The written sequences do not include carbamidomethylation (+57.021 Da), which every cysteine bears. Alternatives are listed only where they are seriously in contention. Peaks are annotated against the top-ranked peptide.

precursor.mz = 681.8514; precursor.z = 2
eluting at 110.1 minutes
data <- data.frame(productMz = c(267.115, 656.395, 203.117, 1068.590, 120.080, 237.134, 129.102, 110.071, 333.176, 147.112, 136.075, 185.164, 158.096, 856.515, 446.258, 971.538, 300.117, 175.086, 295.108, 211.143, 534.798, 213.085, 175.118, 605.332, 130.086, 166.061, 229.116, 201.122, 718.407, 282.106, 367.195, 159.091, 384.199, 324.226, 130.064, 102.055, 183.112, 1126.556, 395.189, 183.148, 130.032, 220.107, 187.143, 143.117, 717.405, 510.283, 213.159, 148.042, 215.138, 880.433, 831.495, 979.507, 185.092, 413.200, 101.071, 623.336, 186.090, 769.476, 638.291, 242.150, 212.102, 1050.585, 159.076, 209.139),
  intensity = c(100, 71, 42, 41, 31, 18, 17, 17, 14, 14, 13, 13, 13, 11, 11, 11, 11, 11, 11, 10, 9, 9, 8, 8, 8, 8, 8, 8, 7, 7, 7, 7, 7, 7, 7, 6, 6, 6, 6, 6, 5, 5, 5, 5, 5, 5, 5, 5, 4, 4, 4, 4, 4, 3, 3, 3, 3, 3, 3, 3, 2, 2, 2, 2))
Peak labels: 147.112 y1 +K, 333.176 y3 +GE, 446.258 y4 +I, 656.395 y6 +PL, 769.476 y7 +I, 856.515 y8 +S, 971.538 y9 +D, 1068.590 y10 +P, 534.798 y10 2+, 295.108 b2 +M[Oxidation]F, 129.102 y1-H2O, 130.086 y1-NH3, 1050.585 y10-H2O, 267.115 a2, 183.112 internal SI-H2O, 183.148 internal IP-CO, 185.092 internal PD-CO, 201.122 internal SI, 211.143 internal IP, 213.085 internal PD, 282.106 internal PDS-H2O, 300.117 internal PDS, 324.226 internal IPL, 413.200 internal PDSI, 623.336 internal PDSIPL, 102.055 Imm-E, 120.080 Imm-F
Leading candidate: M[Oxidation]FPDSIPLIGEK
ID confidence: 0.99
Not ruled out: none found
Elemental formula: C62H99N13O19S
Precursor error: -1.4 ppm
Matched intensity: 61%
Bonds covered: 8 of 11
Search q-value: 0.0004
Source protein: KMO (MEDL_57438, A0A8S3UJH0)
Residues: 248-259
Measured neutral mass: 1361.688 Da
Stretches of unproven order: M1-F2, P7-L8, G10-E11

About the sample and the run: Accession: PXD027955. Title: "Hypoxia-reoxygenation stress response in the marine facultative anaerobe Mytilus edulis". Sample organism: Mytilus edulis. The sample: material: digestive gland mitochondria; extract: phosphoprotein enrichment; treatment: normoxic control. Cleavage enzyme: trypsin. Spectrometer: Q Exactive.